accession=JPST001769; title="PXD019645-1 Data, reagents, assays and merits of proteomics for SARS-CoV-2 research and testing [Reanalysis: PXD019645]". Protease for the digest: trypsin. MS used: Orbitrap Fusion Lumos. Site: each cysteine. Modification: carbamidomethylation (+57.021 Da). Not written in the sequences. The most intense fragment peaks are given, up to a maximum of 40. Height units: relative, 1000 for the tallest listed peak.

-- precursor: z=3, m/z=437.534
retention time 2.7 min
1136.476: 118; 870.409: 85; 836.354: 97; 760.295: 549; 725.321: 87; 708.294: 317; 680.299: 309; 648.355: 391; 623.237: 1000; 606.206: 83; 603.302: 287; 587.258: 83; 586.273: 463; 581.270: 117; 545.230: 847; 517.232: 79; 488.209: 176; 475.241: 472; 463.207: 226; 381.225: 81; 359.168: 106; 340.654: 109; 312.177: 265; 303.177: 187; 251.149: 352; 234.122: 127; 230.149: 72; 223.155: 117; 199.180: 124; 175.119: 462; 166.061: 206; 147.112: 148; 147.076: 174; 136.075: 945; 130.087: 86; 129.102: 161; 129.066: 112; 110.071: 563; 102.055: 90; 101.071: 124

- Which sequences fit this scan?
  SRDEGYQYHR (99%)

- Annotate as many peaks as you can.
  101.071 imm(Q); 102.055 imm(E); 110.071 imm(H); 136.075 imm(Y); 175.119 y(1); 312.177 y(2); 359.168 b(3); 475.241 y(3); 488.209 b(4); 517.232 a(5); 545.230 b(5); 586.273 y(4)-NH3; 603.302 y(4); 680.299 a(6); 708.294 b(6); 836.354 b(7); 1136.476 b(9)

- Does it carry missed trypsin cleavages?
  Missed cleavages: 1; C-terminal to R2.

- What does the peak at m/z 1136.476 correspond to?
  The peak at m/z 1136.476 is assigned to b(9), which represents the first 9 residues (SRDEGYQYH), charge 1+.

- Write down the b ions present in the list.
  b3, b4, b5, b6, b7 and b9.